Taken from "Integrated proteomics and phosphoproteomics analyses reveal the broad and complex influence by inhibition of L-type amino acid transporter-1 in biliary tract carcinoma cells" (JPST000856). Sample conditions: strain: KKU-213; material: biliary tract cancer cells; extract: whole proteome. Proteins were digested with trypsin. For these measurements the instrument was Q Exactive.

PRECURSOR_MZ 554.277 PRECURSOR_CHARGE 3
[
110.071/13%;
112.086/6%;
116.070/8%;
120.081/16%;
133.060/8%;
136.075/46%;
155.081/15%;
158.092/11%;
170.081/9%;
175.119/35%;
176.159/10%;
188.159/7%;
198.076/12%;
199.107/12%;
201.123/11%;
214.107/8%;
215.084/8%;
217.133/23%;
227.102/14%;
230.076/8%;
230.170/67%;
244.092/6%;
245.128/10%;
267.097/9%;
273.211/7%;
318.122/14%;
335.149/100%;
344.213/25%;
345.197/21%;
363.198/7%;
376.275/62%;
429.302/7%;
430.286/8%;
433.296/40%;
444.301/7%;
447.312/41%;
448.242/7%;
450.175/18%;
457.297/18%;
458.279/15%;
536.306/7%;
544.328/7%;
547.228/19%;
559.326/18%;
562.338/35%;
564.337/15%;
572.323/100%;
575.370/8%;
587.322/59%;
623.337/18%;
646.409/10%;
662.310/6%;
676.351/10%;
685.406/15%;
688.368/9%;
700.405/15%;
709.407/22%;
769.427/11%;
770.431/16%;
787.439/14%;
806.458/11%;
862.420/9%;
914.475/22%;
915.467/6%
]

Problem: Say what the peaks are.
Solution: 175.119 y_1 | 335.149 y_2 | 450.175 y_3 | 547.228 y_4 | 344.213 b_1 | 457.297 b_2 | 572.323 b_3 | 685.406 b_4 | 914.475 b_6 | 158.092 y_1-NH3 | 318.122 y_2-NH3 | 429.302 a_2 | 544.328 a_3 | 112.086 imm. R-NH3 | 230.170 tag ion

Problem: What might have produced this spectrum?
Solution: {"[+229.1629]-NIDINDVTPN[+0.9840]C[+57.0215]R": 0.99}

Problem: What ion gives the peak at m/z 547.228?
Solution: At m/z 547.228: y_4, corresponding to the last 4 residues (PNCR), charge 1+.

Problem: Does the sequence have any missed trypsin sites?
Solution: No, none.

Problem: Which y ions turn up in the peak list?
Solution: y1, y2, y3 and y4.